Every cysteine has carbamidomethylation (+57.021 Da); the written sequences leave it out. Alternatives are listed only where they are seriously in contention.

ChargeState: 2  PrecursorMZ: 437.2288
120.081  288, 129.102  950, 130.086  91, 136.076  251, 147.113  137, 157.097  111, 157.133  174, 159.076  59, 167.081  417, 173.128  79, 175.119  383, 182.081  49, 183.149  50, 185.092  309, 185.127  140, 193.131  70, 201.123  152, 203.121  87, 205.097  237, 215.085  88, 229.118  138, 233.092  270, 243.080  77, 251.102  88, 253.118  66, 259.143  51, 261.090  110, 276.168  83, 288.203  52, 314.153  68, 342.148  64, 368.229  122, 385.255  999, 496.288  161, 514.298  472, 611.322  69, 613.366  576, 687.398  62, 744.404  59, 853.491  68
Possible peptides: {"EMVEPLR": "high, 99%"}
Modified residues: none
Intensity explained: 47%
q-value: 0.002
Protein match: Uncharacterized protein with conserved CXXC pairs (Ferpe_0970, H9UC37)
Taxon: Fervidobacterium pennivorans
Specificity: one end was not made by the enzyme
Order not fixed by the main ion series: none
Fragment matches: 175.119 = y1, 201.123 = int. VE-CO, 229.118 = int. VE, 233.092 = a2, 243.080 = b2-H2O, 261.090 = b2, 288.203 = y2, 342.148 = b3-H2O, 368.229 = y3-NH3, 385.255 = y3, 496.288 = y4-H2O, 514.298 = y4, 613.366 = y5, 744.404 = y6

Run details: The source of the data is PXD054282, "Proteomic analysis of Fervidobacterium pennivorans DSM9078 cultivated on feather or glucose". The sample derives from Fervidobacterium pennivorans DSM 9078. Conditions of this sample: strain: DSM 9078; genome: CP003260. Proteolytic enzyme: trypsin. Source instrument: Orbitrap Exploris 480.